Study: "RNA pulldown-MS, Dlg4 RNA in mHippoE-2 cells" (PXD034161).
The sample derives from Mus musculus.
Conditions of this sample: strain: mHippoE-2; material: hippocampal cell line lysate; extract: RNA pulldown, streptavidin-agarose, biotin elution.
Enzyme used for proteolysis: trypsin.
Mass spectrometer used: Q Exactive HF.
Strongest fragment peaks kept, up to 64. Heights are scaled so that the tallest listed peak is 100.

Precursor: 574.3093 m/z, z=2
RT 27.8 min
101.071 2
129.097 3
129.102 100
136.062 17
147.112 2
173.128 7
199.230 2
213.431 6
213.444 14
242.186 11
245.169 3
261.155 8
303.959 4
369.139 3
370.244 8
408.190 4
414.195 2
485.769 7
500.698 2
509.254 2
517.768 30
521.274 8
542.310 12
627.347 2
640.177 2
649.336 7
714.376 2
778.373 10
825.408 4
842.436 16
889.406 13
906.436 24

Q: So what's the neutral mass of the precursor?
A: 1146.604 Da. Working: subtract the proton mass 1.00728 from the m/z, then multiply by 2.

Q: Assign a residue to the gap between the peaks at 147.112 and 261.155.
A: The gap comes to 114.043. The residue that fits is asparagine (N), residue mass 114.043.

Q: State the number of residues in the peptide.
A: The peptide is 9 residues long.

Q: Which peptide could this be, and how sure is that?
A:
* IKQEQLM(+15.99)NK, 99%

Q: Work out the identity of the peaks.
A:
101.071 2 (Q immonium)
129.097 3 (?)
129.102 100 (y1-H2O)
136.062 17 (?)
147.112 2 (y1)
173.128 7 (?)
199.230 2 (?)
213.431 6 (?)
213.444 14 (?)
242.186 11 (b2)
245.169 3 (?)
261.155 8 (y2)
303.959 4 (?)
369.139 3 (?)
370.244 8 (b3)
408.190 4 (y3)
414.195 2 (?)
485.769 7 (y8-CH4SO(2+))
500.698 2 (?)
509.254 2 (y8-NH3(2+))
517.768 30 (y8(2+))
521.274 8 (y4)
542.310 12 (precursor-CH4SO(2+))
627.347 2 (b5)
640.177 2 (?)
649.336 7 (y5)
714.376 2 (y6-CH4SO)
778.373 10 (y6)
825.408 4 (?)
842.436 16 (y7-CH4SO)
889.406 13 (y7-NH3)
906.436 24 (y7)

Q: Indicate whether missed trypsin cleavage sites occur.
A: The count is 1, after K2.

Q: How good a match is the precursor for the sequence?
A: From the calculated m/z, 574.3106, an error of -2.3 ppm follows.

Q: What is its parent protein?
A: Small ribosomal subunit protein uS15m (Mrps15, Q9DC71), residues 107 to 115.

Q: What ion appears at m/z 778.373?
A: m/z 778.373 = y6; the last 6 residues (EQLMNK), charge 1+.